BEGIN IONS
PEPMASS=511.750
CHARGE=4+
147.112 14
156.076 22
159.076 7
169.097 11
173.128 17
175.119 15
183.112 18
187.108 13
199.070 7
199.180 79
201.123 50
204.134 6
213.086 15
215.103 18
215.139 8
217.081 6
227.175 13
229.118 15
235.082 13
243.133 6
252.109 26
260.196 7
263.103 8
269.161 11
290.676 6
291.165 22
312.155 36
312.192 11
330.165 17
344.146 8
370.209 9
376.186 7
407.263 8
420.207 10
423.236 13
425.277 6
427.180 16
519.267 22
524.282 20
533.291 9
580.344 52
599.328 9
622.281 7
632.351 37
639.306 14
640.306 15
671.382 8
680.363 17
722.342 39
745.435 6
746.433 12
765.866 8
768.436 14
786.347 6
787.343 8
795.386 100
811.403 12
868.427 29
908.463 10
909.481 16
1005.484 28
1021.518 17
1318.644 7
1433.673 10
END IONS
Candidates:
1. VDIDAPDVDVHGPDW(+15.99)HLK 40%
Measured neutral mass: 2042.971 Da
Peak labels: y1 at 147.112, a2 at 187.108, b2 at 215.103, y2 at 260.196, y4 at 599.328, y13^2+ at 765.866, y6 at 811.403, y7 at 868.427, y8 at 1005.484, y11 at 1318.644, y12 at 1433.673

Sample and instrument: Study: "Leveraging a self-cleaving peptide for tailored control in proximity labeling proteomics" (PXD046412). Derived from Homo sapiens. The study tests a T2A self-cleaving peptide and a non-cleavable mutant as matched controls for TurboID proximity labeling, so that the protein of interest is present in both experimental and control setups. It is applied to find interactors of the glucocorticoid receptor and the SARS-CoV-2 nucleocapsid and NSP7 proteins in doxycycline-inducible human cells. Recorded for this sample: material: cells; extract: streptavidin pull-down of biotinylated proteins. Enzyme: trypsin. Instrument for these spectra: Q Exactive HF. The peak lists were processed by MaxQuant, which moves fragments of known charge to their 1+ m/z.